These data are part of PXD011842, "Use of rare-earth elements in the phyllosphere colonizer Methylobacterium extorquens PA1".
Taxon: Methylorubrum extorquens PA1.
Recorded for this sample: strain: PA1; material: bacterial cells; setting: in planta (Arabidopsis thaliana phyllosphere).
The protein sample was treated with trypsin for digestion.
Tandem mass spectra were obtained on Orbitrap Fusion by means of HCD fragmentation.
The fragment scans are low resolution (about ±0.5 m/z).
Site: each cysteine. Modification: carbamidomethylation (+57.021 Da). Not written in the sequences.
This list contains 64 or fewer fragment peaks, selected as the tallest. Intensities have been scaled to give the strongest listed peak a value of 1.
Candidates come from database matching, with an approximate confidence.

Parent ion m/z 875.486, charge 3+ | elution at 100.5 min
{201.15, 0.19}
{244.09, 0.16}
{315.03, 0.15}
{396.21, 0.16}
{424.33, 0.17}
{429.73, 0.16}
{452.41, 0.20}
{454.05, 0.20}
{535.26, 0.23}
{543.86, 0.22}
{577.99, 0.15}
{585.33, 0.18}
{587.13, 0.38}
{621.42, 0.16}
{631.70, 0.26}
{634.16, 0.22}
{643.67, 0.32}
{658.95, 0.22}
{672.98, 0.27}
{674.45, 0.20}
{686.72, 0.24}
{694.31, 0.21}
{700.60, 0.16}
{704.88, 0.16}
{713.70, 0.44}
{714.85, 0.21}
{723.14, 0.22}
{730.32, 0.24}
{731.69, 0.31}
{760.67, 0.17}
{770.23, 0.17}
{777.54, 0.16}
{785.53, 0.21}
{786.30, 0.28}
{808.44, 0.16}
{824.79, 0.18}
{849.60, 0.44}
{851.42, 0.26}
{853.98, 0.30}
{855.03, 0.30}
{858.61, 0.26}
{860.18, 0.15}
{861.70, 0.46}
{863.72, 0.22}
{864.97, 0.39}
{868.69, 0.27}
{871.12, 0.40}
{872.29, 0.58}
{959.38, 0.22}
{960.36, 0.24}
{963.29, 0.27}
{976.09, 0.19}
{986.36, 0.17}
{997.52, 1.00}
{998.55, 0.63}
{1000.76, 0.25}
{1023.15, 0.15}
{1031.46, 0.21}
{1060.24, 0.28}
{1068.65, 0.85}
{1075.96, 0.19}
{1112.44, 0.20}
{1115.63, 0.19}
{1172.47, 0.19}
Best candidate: DAGAPLHIQVLGLASIAPDVTPELAR (90%)
PTMs: none; Elemental formula: C117H194N32O36; Theoretical neutral mass: 2623.4334 Da; Matched intensity: 35%; Cleavages seen: 10 of 25; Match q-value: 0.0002; Source protein: Putative transcriptional regulator, CopG/Arc/MetJ family (Mchl_4126, B7KZZ0); Position in protein: 87-112; Protein's organism: Methylorubrum extorquens; Observed mass: 2623.436 Da; Order taken from the database: D1-G3, P5-Q9, V10-L11, A14-I16, P18-D19, V20-T21, P22-R26
Matched peaks:
y5	585.33
y7 +VT	785.53
y9 +PD	997.52
y10 +A	1068.65
y17++	861.70
b3 +DAG	244.09
b4 +A	315.03
b9++	452.41
b11 +VL	1115.63
b12++ +G	587.13
b13++ +L	643.67
b15-H2O++	713.70
b16-H2O++	770.23
b18-H2O++	853.98
b22-H2O++	1060.24
y9 13C	998.55